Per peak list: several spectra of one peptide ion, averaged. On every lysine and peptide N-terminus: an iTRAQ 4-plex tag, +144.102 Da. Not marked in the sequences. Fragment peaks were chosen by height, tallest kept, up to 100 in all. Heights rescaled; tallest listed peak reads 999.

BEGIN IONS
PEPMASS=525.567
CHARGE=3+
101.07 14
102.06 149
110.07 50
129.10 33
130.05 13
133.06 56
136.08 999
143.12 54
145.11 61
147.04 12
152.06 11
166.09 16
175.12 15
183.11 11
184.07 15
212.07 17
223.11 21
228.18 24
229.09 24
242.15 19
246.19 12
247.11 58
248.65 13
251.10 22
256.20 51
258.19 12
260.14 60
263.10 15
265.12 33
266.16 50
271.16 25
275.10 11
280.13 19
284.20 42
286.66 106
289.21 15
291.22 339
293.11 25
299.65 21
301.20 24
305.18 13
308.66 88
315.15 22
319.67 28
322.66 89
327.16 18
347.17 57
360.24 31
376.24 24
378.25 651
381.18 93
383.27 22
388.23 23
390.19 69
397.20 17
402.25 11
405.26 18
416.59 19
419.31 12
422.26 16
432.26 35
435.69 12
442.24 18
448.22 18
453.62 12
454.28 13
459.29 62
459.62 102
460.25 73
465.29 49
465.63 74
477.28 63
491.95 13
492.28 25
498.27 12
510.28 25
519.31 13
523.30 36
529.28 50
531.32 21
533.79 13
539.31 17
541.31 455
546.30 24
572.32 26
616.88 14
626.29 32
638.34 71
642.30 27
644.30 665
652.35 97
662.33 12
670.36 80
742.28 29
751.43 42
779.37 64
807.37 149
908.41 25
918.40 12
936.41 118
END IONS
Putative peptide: DSLS(ph)DYEYSK
How sure: confident, 99%
Also possible: none found
PTMs: phosphorylation on S4 | Formula: C60[13C]6H100N13[15N]2O27P | Monoisotopic mass: 1573.6793 Da | Intensity explained: 65% | Order taken from the database: S4-D5
Assigned peaks: 102.06 E immonium; 136.08 Y immonium; 145.11 intact tag; 223.11 internal YS-CO; 251.10 internal YS; 260.14 b1; 265.12 internal YE-CO; 271.16 y3++; 275.10 internal YE-H2O; 291.22 y1; 293.11 internal YE; 347.17 b2; 360.24 y2-H2O; 378.25 y2; 432.26 a3; 442.24 b3-H2O; 460.25 b3; 523.30 y3-H2O; 529.28 b4-H3PO4; 541.31 y3; 644.30 b5-H3PO4; 652.35 y4-H2O; 670.36 y4; 742.28 b5; 807.37 b6-H3PO4; 936.41 b7-H3PO4

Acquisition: This one is from Plasmodium falciparum. Fragmentation used: HCD.